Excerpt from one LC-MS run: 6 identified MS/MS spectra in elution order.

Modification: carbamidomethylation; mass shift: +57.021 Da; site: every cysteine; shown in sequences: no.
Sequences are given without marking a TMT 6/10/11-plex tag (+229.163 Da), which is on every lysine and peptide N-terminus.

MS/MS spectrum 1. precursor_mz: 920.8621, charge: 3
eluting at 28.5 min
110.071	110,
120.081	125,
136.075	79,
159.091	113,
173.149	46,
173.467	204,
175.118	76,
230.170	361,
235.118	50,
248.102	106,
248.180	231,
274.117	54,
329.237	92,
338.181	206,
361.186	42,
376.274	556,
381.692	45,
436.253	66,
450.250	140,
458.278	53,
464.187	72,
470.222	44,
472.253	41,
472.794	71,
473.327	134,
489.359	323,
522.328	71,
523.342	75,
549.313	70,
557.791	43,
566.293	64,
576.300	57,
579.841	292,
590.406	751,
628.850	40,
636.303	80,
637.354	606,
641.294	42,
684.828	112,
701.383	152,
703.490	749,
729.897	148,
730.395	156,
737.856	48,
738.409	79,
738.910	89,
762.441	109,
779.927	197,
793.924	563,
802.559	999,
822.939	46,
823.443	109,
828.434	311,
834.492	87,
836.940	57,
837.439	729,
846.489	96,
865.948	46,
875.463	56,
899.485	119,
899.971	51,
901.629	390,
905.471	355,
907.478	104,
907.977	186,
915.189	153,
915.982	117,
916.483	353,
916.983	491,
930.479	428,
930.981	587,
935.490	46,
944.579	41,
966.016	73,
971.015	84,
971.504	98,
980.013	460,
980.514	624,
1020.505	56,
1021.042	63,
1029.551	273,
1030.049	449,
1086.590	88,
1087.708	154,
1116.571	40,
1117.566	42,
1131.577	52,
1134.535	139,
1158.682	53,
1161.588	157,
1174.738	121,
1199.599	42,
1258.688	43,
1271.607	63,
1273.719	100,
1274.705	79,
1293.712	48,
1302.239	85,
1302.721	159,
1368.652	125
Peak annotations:
376.274  y_1 +K
489.359  y_2 +L
590.406  y_3 +T
703.490  y_4 +I
802.559  y_5 +V
901.629  y_6 +V
1087.708  y_7 +W
1174.738  y_8 +S
329.237  b_1 +V
458.278  b_2 +E
944.579  b_4 +KE
472.794  b_4²⁺
522.328  b_5²⁺ +V
1158.682  b_6 +D
579.841  b_6²⁺
637.354  b_7²⁺ +D
701.383  b_8²⁺ +Q
729.897  b_9²⁺ +G
793.924  b_10²⁺ +Q
837.439  b_11²⁺ +S
930.479  b_12²⁺ +W
980.013  b_13²⁺ +V
1029.551  b_14²⁺ +V
828.434  b_11-H2O²⁺
971.015  b_13-H2O²⁺
971.504  b_13-NH3²⁺
1021.042  b_14-NH3²⁺
915.189  precursor-NH3³⁺
274.117  int(SW)
472.253  int(SWVV)
159.091  imm(W)
230.170  cleaved tag
730.395  b_9²⁺ 13C
930.981  b_12²⁺ 13C
980.514  b_13²⁺ 13C
1030.049  b_14²⁺ 13C
Top hit: VEKEVDDQGQSWVVITLK - 99%
Modifications: only the fixed ones
Mass error: -1.2 ppm
Measured neutral mass: 2759.564 Da
Order not shown by the fragments: K3-E4

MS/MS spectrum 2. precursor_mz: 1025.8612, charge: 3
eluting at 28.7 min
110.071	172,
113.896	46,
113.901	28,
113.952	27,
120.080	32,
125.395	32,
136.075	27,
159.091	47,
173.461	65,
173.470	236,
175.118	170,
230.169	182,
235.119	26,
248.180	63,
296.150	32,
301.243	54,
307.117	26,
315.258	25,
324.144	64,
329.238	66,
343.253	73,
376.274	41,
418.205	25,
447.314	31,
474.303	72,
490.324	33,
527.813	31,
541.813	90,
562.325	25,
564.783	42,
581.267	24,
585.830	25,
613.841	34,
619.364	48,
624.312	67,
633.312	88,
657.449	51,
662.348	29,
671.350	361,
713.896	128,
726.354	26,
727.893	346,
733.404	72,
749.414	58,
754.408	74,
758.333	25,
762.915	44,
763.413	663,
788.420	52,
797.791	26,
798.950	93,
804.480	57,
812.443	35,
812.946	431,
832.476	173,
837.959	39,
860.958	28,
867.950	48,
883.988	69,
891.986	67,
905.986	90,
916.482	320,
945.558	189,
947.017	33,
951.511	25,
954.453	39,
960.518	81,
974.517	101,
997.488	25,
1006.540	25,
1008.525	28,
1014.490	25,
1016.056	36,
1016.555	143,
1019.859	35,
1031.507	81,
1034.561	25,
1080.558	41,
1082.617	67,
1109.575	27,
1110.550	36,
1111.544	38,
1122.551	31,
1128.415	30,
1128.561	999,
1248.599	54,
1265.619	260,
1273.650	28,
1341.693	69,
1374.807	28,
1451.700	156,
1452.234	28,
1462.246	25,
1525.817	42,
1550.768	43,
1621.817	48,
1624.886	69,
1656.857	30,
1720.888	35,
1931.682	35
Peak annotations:
175.118  y_1 +R
418.205  y_3 +QD
916.482  y_8
1031.507  y_9 +D
1128.561  y_10 +P
564.783  y_10²⁺
1265.619  y_11 +H
633.312  y_11²⁺
1451.700  y_12 +W
726.354  y_12²⁺
1550.768  y_13 +V
1621.817  y_14 +A
867.950  y_15²⁺ +L
997.488  y_18²⁺ +SGD
1122.551  y_20²⁺ +LH
343.253  b_1 +L
490.324  b_2 +F
619.364  b_3 +E
733.404  b_5 +GG
832.476  b_6 +V
945.558  b_7 +L
1082.617  b_8 +H
541.813  b_8²⁺
613.841  b_10²⁺ +SG
1341.693  b_11 +D
671.350  b_11²⁺
727.893  b_12²⁺ +L
1525.817  b_13 +A
763.413  b_13²⁺
1624.886  b_14 +V
812.946  b_14²⁺
905.986  b_15²⁺ +W
974.517  b_16²⁺ +H
1080.558  b_18²⁺ +PD
1014.490  y_9-NH3
1110.550  y_10-H2O
1111.544  y_10-NH3
1248.599  y_11-NH3
624.312  y_11-H2O²⁺
662.348  b_11-H2O²⁺
315.258  a_1
804.480  a_6
1019.859  precursor-H2O³⁺
235.119  int(HP)
296.150  int(WH-CO)
324.144  int(WH)
110.071  imm(H)
120.080  imm(F)
159.091  imm(W)
230.169  cleaved tag
Top hit: LFEGGVLHSGDLAVWHPDGSIQIQDR - 99%
Modifications: only the fixed ones
Mass error: -5.2 ppm
Measured neutral mass: 3074.562 Da
Order not shown by the fragments: S9-G10, G19-I23, Q24-D25

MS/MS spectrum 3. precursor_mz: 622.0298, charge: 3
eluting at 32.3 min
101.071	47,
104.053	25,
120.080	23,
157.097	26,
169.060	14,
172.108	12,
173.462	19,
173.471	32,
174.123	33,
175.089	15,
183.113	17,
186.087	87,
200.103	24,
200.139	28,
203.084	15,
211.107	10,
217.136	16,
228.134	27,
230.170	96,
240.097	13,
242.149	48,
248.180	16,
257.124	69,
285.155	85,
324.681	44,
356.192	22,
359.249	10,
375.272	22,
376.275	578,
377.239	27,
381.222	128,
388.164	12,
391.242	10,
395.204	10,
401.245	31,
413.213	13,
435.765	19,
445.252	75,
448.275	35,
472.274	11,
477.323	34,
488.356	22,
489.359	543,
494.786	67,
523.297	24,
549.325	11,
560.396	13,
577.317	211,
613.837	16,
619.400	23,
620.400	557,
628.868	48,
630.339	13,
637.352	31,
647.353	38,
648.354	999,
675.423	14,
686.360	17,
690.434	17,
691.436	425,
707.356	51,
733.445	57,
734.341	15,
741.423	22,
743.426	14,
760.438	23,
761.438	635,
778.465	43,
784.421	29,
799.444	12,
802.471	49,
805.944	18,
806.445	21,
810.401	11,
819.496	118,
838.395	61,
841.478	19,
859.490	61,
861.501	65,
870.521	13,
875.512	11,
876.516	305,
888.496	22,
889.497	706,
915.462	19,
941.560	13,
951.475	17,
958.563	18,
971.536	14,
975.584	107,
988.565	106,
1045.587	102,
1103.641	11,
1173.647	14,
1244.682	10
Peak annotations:
376.275  y_1 +K
489.359  y_2 +I
620.400  y_3 +M
691.436  y_4 +A
819.496  y_5 +Q
876.516  y_6 +G
975.584  y_7 +V
1103.641  y_8 +Q
377.239  b_1 +F
448.275  b_2 +A
577.317  b_3 +E
648.354  b_4 +A
761.438  b_5 +I
889.497  b_6 +Q
988.565  b_7 +V
1045.587  b_8 +G
1173.647  b_9 +Q
1244.682  b_10 +A
359.249  y_1-NH3
802.471  y_5-NH3
859.490  y_6-NH3
958.563  y_7-NH3
630.339  b_4-H2O
743.426  b_5-H2O
971.536  b_7-NH3
549.325  a_3
733.445  a_5
861.501  a_6
157.097  int(VG)
172.108  int(QA-CO)
175.089  int(AM-CO)
186.087  int(GQ)
200.103  int(QA)
200.139  int(QV-CO)
203.084  int(AM)
228.134  int(QV)
242.149  int(IQ)
257.124  int(GQA)
285.155  int(QVG)
356.192  int(VGQA)
388.164  int(GQAM)
413.213  int(QVGQ)
101.071  imm(Q)
104.053  imm(M)
120.080  imm(F)
230.170  cleaved tag
Top hit: FAEAIQVGQAMIK - 99%
Modifications: only the fixed ones
Mass error: -1.0 ppm
Measured neutral mass: 1863.068 Da
Order not shown by the fragments: none

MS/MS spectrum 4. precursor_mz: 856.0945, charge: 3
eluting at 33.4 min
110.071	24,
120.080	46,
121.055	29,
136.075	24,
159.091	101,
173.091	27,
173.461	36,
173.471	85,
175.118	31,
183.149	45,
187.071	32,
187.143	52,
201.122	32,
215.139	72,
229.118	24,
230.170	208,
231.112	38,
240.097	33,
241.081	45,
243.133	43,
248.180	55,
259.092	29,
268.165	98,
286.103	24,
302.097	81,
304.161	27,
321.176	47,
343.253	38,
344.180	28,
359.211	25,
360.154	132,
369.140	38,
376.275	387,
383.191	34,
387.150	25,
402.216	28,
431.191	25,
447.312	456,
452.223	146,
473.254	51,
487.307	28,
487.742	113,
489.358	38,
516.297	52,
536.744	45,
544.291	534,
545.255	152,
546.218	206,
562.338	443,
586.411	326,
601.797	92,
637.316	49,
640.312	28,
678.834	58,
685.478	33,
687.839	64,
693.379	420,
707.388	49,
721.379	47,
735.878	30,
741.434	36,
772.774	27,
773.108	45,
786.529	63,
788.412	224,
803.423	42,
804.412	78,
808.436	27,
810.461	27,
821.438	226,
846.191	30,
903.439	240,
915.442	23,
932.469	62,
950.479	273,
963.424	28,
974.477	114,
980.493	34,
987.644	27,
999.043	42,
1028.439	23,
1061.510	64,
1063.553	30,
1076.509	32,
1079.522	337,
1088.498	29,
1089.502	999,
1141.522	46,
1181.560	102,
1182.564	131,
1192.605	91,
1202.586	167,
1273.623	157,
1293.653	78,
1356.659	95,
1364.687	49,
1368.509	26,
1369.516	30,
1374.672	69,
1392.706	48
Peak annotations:
376.275  y_1 +K
447.312  y_2 +A
562.338  y_3 +D
693.379  y_4 +M
821.438  y_5 +Q
950.479  y_6 +E
1079.522  y_7 +E
1192.605  y_8 +L
1293.653  y_9 +T
1364.687  y_10 +A
359.211  b_1 +E
473.254  b_2 +N
544.291  b_3 +A
788.412  b_5 +PF
903.439  b_6 +D
974.477  b_7 +A
1089.502  b_8 +D
1202.586  b_9 +L
1273.623  b_10 +A
1374.672  b_11 +T
803.423  y_5-H2O
804.412  y_5-NH3
402.216  y_5-H2O²⁺
932.469  y_6-H2O
1061.510  y_7-H2O
1356.659  b_11-H2O
516.297  a_3
173.091  int(AT)
187.071  int(DA)
187.143  int(TL-CO)
201.122  int(DL-CO)
215.139  int(TL)
229.118  int(DL)
241.081  int(EE-H2O)
243.133  int(LE)
259.092  int(EE)
302.097  int(DAD)
344.180  int(TLE)
360.154  int(PFD)
369.140  int(EEQ-H2O)
387.150  int(EEQ)
431.191  int(APFD)
546.218  int(PFDAD)
120.080  imm(F)
230.170  cleaved tag
Top hit: ENAPFDADLATLEEQMDAK - 99%
Modifications: only the fixed ones
Mass error: -2.2 ppm
Measured neutral mass: 2565.262 Da
Order not shown by the fragments: P4-F5

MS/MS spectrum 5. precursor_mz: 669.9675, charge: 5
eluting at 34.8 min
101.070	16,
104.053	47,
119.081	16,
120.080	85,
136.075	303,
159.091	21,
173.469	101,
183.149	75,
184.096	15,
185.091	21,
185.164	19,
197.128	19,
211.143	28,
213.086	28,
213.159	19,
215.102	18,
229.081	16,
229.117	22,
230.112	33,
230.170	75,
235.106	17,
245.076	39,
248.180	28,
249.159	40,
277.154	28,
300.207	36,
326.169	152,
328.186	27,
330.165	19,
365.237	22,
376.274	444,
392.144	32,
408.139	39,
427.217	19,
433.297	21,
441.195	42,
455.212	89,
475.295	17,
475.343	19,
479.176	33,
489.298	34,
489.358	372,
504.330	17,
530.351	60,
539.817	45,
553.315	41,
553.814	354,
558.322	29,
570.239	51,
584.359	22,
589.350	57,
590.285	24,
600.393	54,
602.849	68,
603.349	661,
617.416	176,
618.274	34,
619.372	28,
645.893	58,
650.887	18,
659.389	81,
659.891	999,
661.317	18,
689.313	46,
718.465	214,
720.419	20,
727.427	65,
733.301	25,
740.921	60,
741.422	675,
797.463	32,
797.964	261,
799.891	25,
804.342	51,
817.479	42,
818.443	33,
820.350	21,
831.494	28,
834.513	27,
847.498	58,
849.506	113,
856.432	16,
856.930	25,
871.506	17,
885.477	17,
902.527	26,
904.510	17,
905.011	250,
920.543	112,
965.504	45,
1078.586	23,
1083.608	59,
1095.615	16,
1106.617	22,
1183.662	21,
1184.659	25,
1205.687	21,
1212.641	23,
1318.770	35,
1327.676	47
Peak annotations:
376.274  y_1 +K
489.358  y_2 +L
617.416  y_3 +Q
718.465  y_4 +T
849.506  y_5 +M
920.543  y_6 +A
1083.608  y_7 +Y
1212.641  y_8 +E
1327.676  y_9 +D
489.298  b_4²⁺
1106.617  b_5 +E
553.814  b_5²⁺
1205.687  b_6 +V
603.349  b_6²⁺
1318.770  b_7 +L
659.891  b_7²⁺
741.422  b_8²⁺ +Y
797.964  b_9²⁺ +L
847.498  b_10²⁺ +V
905.011  b_11²⁺ +D
600.393  y_3-NH3
831.494  y_5-H2O
902.527  y_6-H2O
650.887  b_7-H2O²⁺
183.149  int(PI-CO)
185.091  int(DP-CO)
185.164  int(VL-CO)
211.143  int(PI)
213.086  int(DP)
213.159  int(VL)
215.102  int(VD)
229.117  int(EV)
230.112  int(TQ)
235.106  int(YA)
245.076  int(DE)
249.159  int(LY-CO)
277.154  int(LY)
326.169  int(DPI)
328.186  int(LVD)
408.139  int(DEY)
441.195  int(DPID)
455.212  int(PIDE)
479.176  int(DEYA)
618.274  int(PIDEY)
619.372  int(KNF)
689.313  int(PIDEYA)
101.070  imm(Q)
104.053  imm(M)
120.080  imm(F)
136.075  imm(Y)
230.170  cleaved tag
Top hit: EKNFEVLYLVDPIDEYAMTQLK - 99%
Modifications: only the fixed ones
Mass error: -5.2 ppm
Measured neutral mass: 3344.801 Da
Order not shown by the fragments: E1-F4, P12-I13

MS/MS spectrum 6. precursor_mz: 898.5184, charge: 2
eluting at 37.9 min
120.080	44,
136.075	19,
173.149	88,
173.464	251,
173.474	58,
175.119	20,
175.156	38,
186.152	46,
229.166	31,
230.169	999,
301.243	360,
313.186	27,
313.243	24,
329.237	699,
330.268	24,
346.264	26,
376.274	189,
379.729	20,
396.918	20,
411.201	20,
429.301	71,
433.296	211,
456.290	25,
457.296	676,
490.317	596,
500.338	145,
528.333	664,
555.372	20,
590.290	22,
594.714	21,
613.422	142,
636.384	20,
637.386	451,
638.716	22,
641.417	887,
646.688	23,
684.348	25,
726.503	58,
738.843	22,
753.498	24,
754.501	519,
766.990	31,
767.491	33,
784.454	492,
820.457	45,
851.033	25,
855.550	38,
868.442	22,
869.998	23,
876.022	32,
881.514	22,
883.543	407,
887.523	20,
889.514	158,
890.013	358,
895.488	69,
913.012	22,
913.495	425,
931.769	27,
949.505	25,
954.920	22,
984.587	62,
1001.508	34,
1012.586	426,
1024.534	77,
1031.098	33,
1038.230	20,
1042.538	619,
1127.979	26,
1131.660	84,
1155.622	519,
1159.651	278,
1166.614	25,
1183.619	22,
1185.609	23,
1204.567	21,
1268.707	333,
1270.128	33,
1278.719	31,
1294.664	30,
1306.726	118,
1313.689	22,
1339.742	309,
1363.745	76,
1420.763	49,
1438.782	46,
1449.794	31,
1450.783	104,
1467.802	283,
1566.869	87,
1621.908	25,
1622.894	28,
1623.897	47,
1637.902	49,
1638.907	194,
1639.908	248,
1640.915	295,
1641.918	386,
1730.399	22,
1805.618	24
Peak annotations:
376.274  y_1 +K
433.296  y_2 +G
490.317  y_3 +G
637.386  y_4 +F
784.454  y_5 +F
913.495  y_6 +E
1042.538  y_7 +E
1155.622  y_8 +I
1268.707  y_9 +L
1339.742  y_10 +A
1467.802  y_11 +Q
329.237  b_1 +V
457.296  b_2 +Q
528.333  b_3 +A
641.417  b_4 +L
754.501  b_5 +I
883.543  b_6 +E
1012.586  b_7 +E
1159.651  b_8 +F
1306.726  b_9 +F
1363.745  b_10 +G
1420.763  b_11 +G
895.488  y_6-H2O
1024.534  y_7-H2O
1449.794  y_11-H2O
1450.783  y_11-NH3
301.243  a_1
429.301  a_2
500.338  a_3
613.422  a_4
726.503  a_5
855.550  a_6
984.587  a_7
1131.660  a_8
1278.719  a_9
889.514  precursor-H2O²⁺
890.013  precursor-NH3²⁺
313.186  int(QAL)
120.080  imm(F)
230.169  cleaved tag
Top hit: VQALIEEFFGGK - 99%
Modifications: only the fixed ones
Mass error: -3.5 ppm
Measured neutral mass: 1795.022 Da
Order not shown by the fragments: none

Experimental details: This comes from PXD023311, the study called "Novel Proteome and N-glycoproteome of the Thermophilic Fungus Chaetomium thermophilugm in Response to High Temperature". Origin (species): Thermochaetoides thermophila. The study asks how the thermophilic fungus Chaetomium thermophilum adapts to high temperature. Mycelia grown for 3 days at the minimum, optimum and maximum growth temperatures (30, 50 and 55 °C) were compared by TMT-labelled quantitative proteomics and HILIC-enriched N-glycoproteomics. Proteins were subjected to digestion with trypsin. Spectra from Q Exactive Plus, fragmentation method HCD.